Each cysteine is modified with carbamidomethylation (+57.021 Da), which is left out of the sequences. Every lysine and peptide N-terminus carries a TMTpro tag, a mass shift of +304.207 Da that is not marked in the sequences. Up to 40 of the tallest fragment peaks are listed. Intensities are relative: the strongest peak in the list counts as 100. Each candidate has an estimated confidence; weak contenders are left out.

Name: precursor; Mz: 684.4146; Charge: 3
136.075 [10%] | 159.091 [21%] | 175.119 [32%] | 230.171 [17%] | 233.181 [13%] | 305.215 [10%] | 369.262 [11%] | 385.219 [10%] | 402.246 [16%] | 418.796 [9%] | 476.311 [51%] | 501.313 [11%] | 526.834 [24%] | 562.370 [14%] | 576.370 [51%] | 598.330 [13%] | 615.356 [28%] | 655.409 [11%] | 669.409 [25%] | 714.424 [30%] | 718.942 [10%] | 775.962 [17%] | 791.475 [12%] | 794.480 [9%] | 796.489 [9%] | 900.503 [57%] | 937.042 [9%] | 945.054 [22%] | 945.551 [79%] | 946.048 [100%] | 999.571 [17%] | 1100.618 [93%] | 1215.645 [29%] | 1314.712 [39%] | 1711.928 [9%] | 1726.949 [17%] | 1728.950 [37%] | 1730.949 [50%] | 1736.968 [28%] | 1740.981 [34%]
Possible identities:
* KVDTVWVNVGGLR: 0.99
Calculated mass: 2050.2184 Da
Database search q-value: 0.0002
Protein match: tRNA (guanine(6)-N(2))-methyltransferase THUMP3 (THUMPD3, Q9BV44)
Species: Homo sapiens
Observed mass: 2050.222 Da
Stretches of unproven order: G10-L12
Labelled peaks: 175.119 is y1+; 402.246 is y4+; 501.313 is y5+; 615.356 is y6+; 714.424 is y7+; 900.503 is y8+; 999.571 is y9+; 1100.618 is y10+; 1215.645 is y11+; 1314.712 is y12+; 369.262 is b1++; 418.796 is b2++; 476.311 is b3++; 526.834 is b4++; 576.370 is b5++; 669.409 is b6++; 718.942 is b7++; 775.962 is b8++; 385.219 is y4-NH3+; 598.330 is y6-NH3+; 159.091 is immonium W; 305.215 is cleaved tag

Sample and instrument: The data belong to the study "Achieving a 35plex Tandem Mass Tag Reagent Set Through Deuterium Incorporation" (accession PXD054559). Species: Homo sapiens. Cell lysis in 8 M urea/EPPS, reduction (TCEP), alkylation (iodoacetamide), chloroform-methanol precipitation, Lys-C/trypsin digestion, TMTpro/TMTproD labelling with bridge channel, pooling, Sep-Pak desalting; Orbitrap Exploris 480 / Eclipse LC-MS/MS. The sample: material: cells. Digestion was done with trypsin. How were the ions fragmented? By HCD.